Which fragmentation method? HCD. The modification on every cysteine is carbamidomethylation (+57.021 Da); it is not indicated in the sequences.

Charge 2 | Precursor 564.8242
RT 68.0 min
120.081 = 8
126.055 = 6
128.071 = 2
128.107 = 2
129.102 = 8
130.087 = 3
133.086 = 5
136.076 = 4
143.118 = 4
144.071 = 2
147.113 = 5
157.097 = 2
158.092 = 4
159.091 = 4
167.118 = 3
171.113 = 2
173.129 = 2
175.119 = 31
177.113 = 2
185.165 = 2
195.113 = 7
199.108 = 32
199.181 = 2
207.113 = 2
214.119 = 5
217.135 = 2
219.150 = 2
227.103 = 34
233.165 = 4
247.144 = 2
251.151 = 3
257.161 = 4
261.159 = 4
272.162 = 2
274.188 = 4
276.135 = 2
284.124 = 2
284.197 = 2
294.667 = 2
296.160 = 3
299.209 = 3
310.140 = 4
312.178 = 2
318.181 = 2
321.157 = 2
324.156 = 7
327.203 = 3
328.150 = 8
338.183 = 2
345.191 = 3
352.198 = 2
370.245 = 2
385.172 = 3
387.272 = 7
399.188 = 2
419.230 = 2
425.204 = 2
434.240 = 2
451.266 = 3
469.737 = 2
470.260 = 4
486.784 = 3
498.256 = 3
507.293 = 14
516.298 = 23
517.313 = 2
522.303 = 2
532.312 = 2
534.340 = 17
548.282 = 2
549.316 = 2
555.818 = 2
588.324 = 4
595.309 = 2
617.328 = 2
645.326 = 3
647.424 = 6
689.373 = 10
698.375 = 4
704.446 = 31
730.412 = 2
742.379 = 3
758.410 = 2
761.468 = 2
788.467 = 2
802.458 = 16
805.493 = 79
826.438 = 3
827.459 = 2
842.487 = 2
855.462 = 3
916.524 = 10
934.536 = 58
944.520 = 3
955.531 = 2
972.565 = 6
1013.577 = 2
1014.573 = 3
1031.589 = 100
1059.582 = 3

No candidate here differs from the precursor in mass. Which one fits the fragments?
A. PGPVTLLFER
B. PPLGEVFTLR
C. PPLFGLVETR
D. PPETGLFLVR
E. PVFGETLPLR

(D)

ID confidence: very high
Matched peaks: {"120.081": "imm F", "143.118": "GL-CO internal", "158.092": "y1-NH3", "167.118": "a2", "171.113": "GL internal", "175.119": "y1", "195.113": "b2", "199.108": "PE-CO internal", "227.103": "PE internal", "233.165": "LF-CO internal", "257.161": "y2-NH3", "261.159": "LF internal", "272.162": "TGL internal", "274.188": "y2", "296.160": "a3", "310.140": "PET-H2O internal", "318.181": "GLF internal", "324.156": "b3", "328.150": "PET internal", "370.245": "y3-NH3", "385.172": "PETG internal", "387.272": "y3", "419.230": "TGLF internal", "425.204": "b4", "498.256": "PETGL internal", "507.293": "y9-H2O²⁺", "516.298": "y9²⁺", "517.313": "y4-NH3", "534.340": "y4", "555.818": "prec-H2O²⁺", "595.309": "b6", "645.326": "PETGLF internal", "647.424": "y5", "704.446": "y6", "742.379": "b7", "788.467": "y7-NH3", "805.493": "y7", "855.462": "b8", "916.524": "y8-H2O", "934.536": "y8", "1013.577": "y9-H2O", "1031.589": "y9"}